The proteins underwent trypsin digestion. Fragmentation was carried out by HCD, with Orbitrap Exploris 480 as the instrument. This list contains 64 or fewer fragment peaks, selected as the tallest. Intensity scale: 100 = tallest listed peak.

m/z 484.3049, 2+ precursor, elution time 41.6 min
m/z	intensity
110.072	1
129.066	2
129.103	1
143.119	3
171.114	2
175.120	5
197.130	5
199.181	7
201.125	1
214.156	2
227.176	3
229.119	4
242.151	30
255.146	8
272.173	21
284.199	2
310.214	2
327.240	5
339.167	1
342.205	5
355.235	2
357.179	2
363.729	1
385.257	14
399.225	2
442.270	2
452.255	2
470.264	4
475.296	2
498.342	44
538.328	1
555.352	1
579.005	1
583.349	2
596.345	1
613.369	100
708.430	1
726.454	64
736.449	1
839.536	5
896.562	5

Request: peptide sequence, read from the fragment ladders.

Neutral mass 966.595 Da (precursor m/z 484.3049, 2+).

y ions, from the C-terminus, starting at water plus a proton (19.018):
y1 175.120: +156.102 = R
y2 272.173: +97.053 = P
y3 385.257: +113.084 = L/I
y4 498.342: +113.085 = L/I
y5 613.369: +115.027 = D
y6 726.454: +113.085 = L/I
y7 839.536: +113.082 = L/I
y8 896.562: +57.026 = G
From the final y ion to the whole peptide (MH+): 71.04 = A

Start at 1.007 (a proton) and follow the b series from the N-terminus:
b? 129.066: +128.059 = possibly Q, or A + G (order not shown)
b? 242.151: +113.085 = L/I
b? 355.235: +113.084 = L/I
b? 470.264: +115.029 = D
b? 583.349: +113.085 = L/I
End of the b ladder to MH+ - H2O: 366.24 = an open gap

Matched to AGLLDLIPR, 966.586 Da calc. These steps cannot tell L from I.

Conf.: near certain
Fragment ions: b2 (129.07), int GL-CO (143.12), int GL (171.11), y1 (175.12), int LL-CO (199.18), int LD-CO (201.13), a3 (214.16), int LL (227.18), int LD (229.12), b3 (242.15), y2-NH3 (255.15), y2 (272.17), int GLL (284.20), a4 (327.24), int LLD (342.21), b4 (355.24), y6^2 (363.73), y3 (385.26), int GLLD (399.23), a5 (442.27), b5-H2O (452.26), b5 (470.26), p-H2O^2 (475.30), y4 (498.34), a6 (555.35), b6 (583.35), y5-NH3 (596.35), y5 (613.37), y6 (726.45), y7 (839.54), y8 (896.56)